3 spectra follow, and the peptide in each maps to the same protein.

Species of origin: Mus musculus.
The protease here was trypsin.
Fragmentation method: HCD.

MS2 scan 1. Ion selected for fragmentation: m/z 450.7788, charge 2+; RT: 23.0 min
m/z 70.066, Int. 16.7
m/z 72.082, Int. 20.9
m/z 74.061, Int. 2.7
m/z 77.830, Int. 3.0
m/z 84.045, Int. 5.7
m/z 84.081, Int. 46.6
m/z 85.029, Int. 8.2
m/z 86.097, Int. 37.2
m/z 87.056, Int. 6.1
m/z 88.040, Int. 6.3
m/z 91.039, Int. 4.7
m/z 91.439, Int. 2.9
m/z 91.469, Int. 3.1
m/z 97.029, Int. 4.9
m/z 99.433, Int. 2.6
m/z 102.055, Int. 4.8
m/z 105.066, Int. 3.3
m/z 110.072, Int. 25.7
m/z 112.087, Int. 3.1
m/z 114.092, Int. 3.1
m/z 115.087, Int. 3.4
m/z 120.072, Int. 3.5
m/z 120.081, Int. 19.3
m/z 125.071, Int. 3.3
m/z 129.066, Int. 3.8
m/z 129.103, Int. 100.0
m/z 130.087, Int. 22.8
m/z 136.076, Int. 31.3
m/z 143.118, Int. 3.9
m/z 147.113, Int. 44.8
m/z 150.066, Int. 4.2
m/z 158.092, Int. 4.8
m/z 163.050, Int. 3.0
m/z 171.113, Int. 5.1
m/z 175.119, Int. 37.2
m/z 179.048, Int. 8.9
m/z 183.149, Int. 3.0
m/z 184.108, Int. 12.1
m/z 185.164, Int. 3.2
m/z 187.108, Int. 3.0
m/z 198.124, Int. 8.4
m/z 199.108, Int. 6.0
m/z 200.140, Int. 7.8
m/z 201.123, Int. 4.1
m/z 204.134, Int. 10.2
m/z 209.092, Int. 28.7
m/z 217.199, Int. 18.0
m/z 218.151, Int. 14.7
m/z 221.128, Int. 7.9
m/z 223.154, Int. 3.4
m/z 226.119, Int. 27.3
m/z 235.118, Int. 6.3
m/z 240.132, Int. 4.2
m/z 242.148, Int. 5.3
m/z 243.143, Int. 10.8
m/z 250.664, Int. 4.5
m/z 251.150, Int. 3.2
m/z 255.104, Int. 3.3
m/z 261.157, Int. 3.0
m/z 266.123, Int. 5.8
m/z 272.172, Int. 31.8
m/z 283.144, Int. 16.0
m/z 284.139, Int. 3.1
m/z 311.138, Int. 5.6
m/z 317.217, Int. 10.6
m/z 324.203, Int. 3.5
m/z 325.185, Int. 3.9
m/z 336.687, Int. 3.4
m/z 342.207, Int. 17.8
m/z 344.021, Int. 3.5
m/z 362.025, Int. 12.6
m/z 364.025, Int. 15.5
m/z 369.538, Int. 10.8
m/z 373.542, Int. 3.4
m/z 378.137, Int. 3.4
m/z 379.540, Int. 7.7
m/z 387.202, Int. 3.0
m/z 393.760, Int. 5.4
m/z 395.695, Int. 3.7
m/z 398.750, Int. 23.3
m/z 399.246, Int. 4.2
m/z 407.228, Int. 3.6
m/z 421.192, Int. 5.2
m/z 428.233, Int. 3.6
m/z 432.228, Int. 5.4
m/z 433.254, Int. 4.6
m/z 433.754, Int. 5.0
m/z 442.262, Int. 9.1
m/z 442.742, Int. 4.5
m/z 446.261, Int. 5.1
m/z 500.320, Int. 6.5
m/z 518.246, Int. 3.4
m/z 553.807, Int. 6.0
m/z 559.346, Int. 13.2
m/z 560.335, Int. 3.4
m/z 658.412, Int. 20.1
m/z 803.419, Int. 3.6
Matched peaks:
| m/z | ion |
|---|---|
| 147.113 | y1 +K |
| 218.151 | y2 +A |
| 317.217 | y3 +V |
| 446.261 | y4 +E |
| 559.346 | y5 +L |
| 658.412 | y6 +V |
| 393.760 | y7++ +K |
| 243.143 | b2 +NK |
| 342.207 | b3 +V |
| 129.103 | y1-H2O |
| 130.087 | y1-NH3 |
| 200.140 | y2-H2O |
| 201.123 | y2-NH3 |
| 226.119 | b2-NH3 |
| 324.203 | b3-H2O |
| 325.185 | b3-NH3 |
| 87.056 | a1 |
| 442.262 | p-NH3++ |
| 72.082 | immonium V |
| 84.045 | immonium E-H2O |
| 84.081 | immonium K-NH3 |
| 86.097 | immonium L/I |
| 102.055 | immonium E |
Top candidate: NKVLEVAK, 0.99

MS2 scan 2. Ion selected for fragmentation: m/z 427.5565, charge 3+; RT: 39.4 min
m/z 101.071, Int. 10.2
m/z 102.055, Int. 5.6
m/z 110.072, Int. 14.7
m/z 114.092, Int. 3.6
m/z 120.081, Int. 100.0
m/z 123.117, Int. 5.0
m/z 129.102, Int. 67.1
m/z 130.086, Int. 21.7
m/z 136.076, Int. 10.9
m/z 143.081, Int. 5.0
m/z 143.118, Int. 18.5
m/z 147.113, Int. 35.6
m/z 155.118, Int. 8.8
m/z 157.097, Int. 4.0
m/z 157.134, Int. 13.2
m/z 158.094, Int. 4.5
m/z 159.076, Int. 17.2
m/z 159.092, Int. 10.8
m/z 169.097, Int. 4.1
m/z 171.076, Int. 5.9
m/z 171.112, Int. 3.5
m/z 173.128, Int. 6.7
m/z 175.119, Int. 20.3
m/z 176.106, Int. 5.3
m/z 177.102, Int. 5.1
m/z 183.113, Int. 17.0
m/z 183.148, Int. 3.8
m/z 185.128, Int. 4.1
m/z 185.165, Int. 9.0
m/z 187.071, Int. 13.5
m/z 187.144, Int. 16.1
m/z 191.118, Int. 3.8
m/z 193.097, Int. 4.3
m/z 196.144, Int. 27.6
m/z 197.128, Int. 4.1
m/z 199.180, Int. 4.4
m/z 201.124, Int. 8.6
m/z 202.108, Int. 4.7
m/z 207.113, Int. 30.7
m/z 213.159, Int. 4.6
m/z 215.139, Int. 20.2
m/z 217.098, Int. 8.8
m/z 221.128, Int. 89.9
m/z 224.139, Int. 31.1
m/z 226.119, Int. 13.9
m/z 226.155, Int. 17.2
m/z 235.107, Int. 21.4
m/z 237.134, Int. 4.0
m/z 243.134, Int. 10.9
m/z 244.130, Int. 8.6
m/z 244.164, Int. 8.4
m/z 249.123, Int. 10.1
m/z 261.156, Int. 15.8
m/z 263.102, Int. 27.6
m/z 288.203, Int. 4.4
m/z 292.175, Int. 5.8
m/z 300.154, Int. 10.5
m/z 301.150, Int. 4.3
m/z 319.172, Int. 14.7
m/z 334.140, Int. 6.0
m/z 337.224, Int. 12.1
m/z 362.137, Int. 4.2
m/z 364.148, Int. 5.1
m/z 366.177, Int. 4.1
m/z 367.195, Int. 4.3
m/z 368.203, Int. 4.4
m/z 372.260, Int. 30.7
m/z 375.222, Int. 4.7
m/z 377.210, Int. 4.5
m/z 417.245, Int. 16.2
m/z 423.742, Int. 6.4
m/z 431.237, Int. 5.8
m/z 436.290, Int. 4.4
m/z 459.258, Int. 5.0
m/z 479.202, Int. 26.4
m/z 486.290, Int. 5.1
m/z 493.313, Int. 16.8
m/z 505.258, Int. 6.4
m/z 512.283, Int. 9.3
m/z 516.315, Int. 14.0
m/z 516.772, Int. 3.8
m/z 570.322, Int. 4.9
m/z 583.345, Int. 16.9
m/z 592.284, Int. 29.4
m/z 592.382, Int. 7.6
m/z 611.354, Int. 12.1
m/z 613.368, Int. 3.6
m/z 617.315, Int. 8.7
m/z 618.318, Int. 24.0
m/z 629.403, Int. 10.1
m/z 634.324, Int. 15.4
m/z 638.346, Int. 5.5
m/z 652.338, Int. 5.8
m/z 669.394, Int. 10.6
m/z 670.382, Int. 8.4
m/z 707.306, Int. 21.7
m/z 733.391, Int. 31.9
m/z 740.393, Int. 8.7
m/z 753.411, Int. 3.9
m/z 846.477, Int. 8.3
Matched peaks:
| m/z | ion |
|---|---|
| 147.113 | y1 +K |
| 372.260 | y3 +PK |
| 634.324 | y5 +M(+15.99)D |
| 733.391 | y6 +V |
| 367.195 | y6++ |
| 846.477 | y7 +I |
| 423.742 | y7++ |
| 459.258 | y8++ +A |
| 516.772 | y9++ +D |
| 249.123 | b2 +TF |
| 364.148 | b3 +D |
| 129.102 | y1-H2O |
| 130.086 | y1-NH3 |
| 570.322 | y5-CH4SO |
| 669.394 | y6-CH4SO |
| 221.128 | a2 |
| 300.154 | int DAI |
| 334.140 | int FDA |
| 362.137 | int VM(+15.99)D |
| 120.081 | immonium F |
Top candidate: TFDAIVM(+15.99)DPKK, 0.99

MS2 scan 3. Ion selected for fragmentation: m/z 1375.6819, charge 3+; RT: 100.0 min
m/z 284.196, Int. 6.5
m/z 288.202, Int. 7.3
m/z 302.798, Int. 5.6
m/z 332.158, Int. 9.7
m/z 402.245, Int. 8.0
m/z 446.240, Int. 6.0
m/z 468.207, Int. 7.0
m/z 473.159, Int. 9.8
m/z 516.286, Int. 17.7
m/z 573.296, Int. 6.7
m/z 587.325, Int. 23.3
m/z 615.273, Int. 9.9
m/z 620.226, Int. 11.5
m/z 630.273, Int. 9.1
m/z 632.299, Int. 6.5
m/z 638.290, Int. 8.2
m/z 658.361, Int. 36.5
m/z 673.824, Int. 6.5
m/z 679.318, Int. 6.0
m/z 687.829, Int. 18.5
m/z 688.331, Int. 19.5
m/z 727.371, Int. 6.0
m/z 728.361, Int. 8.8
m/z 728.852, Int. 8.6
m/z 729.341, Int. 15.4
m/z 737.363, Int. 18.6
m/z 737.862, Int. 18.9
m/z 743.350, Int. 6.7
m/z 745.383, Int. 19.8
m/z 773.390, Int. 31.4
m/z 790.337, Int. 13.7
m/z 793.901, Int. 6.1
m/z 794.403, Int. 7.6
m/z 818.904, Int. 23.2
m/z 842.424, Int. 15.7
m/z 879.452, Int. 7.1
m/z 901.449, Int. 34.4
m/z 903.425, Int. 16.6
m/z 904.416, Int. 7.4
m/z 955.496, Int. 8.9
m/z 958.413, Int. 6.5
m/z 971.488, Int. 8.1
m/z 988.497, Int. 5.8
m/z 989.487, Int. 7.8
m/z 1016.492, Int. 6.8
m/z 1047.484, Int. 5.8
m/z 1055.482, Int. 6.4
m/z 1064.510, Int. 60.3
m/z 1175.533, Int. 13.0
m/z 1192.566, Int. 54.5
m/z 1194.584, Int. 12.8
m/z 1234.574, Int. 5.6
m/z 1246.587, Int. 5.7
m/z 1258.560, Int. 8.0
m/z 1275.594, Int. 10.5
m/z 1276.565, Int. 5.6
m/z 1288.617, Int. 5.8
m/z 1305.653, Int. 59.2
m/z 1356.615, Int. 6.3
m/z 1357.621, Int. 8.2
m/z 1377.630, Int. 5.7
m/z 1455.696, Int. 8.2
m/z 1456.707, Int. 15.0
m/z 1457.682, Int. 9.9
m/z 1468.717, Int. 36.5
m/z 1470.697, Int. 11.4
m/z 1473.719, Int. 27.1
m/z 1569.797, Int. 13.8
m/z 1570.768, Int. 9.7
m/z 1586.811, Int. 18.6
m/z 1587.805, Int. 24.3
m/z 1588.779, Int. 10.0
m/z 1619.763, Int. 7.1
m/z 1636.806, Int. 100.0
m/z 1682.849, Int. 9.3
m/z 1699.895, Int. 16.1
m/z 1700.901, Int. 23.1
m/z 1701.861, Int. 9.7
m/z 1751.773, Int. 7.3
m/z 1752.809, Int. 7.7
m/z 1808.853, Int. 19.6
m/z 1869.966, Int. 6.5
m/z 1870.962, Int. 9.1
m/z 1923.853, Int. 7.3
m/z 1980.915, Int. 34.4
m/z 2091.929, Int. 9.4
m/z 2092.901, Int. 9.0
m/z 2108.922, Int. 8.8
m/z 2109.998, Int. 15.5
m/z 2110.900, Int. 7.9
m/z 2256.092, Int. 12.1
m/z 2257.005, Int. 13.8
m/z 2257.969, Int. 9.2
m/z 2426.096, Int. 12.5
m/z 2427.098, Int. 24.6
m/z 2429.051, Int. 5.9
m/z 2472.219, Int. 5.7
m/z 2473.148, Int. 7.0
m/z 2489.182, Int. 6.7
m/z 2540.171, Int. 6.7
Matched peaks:
| m/z | ion |
|---|---|
| 288.202 | y2 +LR |
| 402.245 | y3 +N |
| 516.286 | y4 +N |
| 587.325 | y5 +A |
| 658.361 | y6 +A |
| 773.390 | y7 +D |
| 901.449 | y8 +Q |
| 1064.510 | y9 +Y |
| 1192.566 | y10 +Q |
| 1305.653 | y11 +L |
| 1468.717 | y12 +Y |
| 1636.806 | y14 +PA |
| 818.904 | y14++ |
| 1808.853 | y16 +GD |
| 1923.853 | y17 +D |
| 1980.915 | y18 +G |
| 2108.922 | y19 +Q |
| 2426.096 | y22 +GLF |
| 632.299 | b5 |
| 745.383 | b6 +L |
| 988.497 | b8 +KD |
| 1275.594 | b11 +GDD |
| 638.290 | b11++ |
| 687.829 | b12++ +V |
| 1473.719 | b13 +V |
| 737.363 | b13++ |
| 1586.811 | b14 +I |
| 793.901 | b14++ |
| 1699.895 | b15 +I |
| 1869.966 | b17 +GL |
| 2489.182 | b23 |
| 1047.484 | y9-NH3 |
| 1175.533 | y10-NH3 |
| 1288.617 | y11-NH3 |
| 1619.763 | y14-NH3 |
| 2091.929 | y19-NH3 |
| 468.207 | b4-NH3 |
| 615.273 | b5-NH3 |
| 727.371 | b6-H2O |
| 728.361 | b6-NH3 |
| 971.488 | b8-NH3 |
| 1258.560 | b11-NH3 |
| 1357.621 | b12-NH3 |
| 679.318 | b12-NH3++ |
| 1455.696 | b13-H2O |
| 1456.707 | b13-NH3 |
| 728.852 | b13-NH3++ |
| 1569.797 | b14-NH3 |
| 1682.849 | b15-NH3 |
| 2472.219 | b23-NH3 |
| 284.196 | int IIG |
| 332.158 | int PAY |
| 446.240 | int GLFQ |
| 688.331 | b12++ iso1 |
| 737.862 | b13++ iso1 |
| 794.403 | b14++ iso1 |
| 1587.805 | b14 iso1 |
| 1700.901 | b15 iso1 |
| 1870.962 | b17 iso1 |
| 2427.098 | y22 iso1 |
Top candidate: QVQEFLKDGDDVVIIGLFQGDGDPAYLQYQDAANNLR, 0.99

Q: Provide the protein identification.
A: Protein disulfide-isomerase A4 (Pdia4, P08003).

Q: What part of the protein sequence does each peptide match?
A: QVQEFLKDGDDVVIIGLFQGDGDPAYLQYQDAANNLR (288-324), NKVLEVAK (429-436), TFDAIVMDPKK (527-537).

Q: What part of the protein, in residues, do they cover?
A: The protein has 638 residues and they cover 56 of them (9%).